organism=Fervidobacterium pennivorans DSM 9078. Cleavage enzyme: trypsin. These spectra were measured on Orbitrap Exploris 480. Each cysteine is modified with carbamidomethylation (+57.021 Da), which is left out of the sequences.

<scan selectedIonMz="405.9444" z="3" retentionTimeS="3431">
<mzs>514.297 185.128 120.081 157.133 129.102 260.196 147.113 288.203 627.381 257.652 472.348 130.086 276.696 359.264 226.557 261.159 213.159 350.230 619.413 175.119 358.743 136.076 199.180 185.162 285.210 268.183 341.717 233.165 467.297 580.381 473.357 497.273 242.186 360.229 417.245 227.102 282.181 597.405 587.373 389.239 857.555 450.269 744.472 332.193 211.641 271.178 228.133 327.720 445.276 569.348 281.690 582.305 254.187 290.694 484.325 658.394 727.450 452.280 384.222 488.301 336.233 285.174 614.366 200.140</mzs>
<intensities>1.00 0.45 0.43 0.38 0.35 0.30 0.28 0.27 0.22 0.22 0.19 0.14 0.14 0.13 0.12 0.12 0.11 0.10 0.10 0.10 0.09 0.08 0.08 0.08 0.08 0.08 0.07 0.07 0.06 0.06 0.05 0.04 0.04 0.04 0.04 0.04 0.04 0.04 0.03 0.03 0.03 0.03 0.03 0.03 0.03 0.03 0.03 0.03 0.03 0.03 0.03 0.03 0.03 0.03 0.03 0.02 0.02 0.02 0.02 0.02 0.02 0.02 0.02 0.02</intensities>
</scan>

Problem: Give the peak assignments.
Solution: [(120.081, "imm. F"), (129.102, "b2++"), (130.086, "y1-NH3+"), (147.113, "y1+"), (242.186, "y2-H2O+"), (260.196, "y2+"), (290.694, "b5-NH3++"), (359.264, "y3+"), (360.229, "int FLV"), (467.297, "b4-NH3+"), (472.348, "y4+"), (484.325, "b4+"), (580.381, "b5-NH3+"), (597.405, "b5+"), (619.413, "y5+"), (727.450, "b6-NH3+"), (744.472, "b6+"), (857.555, "b7+")]

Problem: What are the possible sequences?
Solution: KKLNLFLVLK (prob. 99%)

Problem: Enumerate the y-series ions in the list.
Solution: y1, y2, y3, y4 and y5.

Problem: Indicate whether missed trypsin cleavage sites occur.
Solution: 2: after K1 and K2.

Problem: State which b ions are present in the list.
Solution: b2, b4, b5, b6 and b7.

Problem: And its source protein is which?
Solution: DNA-directed RNA polymerase subunit beta (rpoB, H9UF09), residues 194 to 203.